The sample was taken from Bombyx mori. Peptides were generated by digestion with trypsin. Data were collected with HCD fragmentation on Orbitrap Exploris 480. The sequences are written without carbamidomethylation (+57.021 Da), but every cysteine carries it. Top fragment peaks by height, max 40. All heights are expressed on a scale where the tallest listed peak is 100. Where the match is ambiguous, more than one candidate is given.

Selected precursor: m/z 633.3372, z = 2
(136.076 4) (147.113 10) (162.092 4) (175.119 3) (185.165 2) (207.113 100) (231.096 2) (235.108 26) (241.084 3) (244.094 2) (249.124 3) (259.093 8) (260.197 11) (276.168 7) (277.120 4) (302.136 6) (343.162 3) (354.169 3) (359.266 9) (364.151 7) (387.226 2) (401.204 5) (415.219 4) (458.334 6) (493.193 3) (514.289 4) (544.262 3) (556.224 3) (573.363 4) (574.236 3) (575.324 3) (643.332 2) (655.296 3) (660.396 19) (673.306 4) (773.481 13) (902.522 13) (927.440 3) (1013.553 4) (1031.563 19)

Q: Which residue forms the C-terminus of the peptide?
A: It is lysine (K).

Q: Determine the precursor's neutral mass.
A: Take the m/z, subtract 1.00728, multiply what remains by 2, and you get 1264.660 Da.

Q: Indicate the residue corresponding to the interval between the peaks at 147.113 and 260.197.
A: With a residue mass of 113.084, leucine or isoleucine (L/I) matches the gap of 113.084.

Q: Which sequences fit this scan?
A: SFEELSDVVLK
Probability correct: 0.99
Next best: -

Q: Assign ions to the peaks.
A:
147.11 y1 +K
260.20 y2 +L
359.27 y3 +V
458.33 y4 +V
573.36 y5 +D
660.40 y6 +S
773.48 y7 +L
902.52 y8 +E
1031.56 y9 +E
235.11 b2 +SF
364.15 b3 +E
493.19 b4 +E
1013.55 y9-H2O
207.11 a2
231.10 internal-EE-CO
241.08 internal-EE-H2O
249.12 internal-FE-CO
259.09 internal-EE
277.12 internal-FE
302.14 internal-SDV
401.20 internal-SDVV
415.22 internal-LSDV

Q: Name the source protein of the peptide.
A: Carboxylesterase (692864, Q2F622), residues 276 to 286 (not unique: other genes encoding it, 1).